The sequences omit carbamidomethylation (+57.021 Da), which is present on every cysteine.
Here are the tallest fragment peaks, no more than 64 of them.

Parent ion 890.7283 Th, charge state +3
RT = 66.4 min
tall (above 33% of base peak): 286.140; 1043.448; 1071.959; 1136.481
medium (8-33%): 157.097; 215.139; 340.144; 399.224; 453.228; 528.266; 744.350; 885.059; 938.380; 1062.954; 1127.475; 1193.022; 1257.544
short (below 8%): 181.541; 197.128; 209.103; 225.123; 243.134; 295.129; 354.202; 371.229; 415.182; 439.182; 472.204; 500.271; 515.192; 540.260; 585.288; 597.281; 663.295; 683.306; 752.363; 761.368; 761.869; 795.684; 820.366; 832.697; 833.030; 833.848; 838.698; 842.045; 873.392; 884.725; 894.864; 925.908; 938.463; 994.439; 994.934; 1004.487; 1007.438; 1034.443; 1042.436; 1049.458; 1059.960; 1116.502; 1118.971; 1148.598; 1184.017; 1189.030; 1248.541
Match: GVEIEGPLSTETNWDIAHMISGFE plus a calcium ion in place of two protons (+37.947 Da), site not determined [90%]
Protein match: Proteasome subunit beta type-4 (PSMB4, P28070)
Species: Homo sapiens
Neutral mass: 2669.163 Da
Marked peaks: y19²⁺ (1071.959), y20²⁺ (1136.481), b3 (286.140), y18²⁺ (1043.448), y21²⁺ (1193.022), b2 (157.097), y20-H2O²⁺ (1127.475), b4 (399.224), y22²⁺ (1257.544), b5 (528.266), y16²⁺ (938.380), AHM internal (340.144), EI-CO internal (215.139), y19-H2O²⁺ (1062.954), p-NH3³⁺ (885.059), IAHM internal (453.228), EI internal (243.134), b6 (585.288), y15²⁺ (894.864), a4 (371.229), y22-H2O²⁺ (1248.541), a5 (500.271), y22³⁺ (838.698), b18²⁺ M+1 (994.934), y7 (820.366), b20²⁺ (1116.502), p-H2O³⁺ (884.725), y4 (439.182), y21³⁺ (795.684), y6 (683.306), AH internal (209.103), b18²⁺ (994.439), y2 (295.129), y9 (1004.487), y21-H2O²⁺ (1184.017), EI-H2O internal (225.123), y18-H2O²⁺ (1034.443), b19²⁺ (1059.960), y8-H2O (873.392)

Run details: The sample analysed here came from Homo sapiens. Digestion enzyme: trypsin. MS used: Orbitrap Eclipse.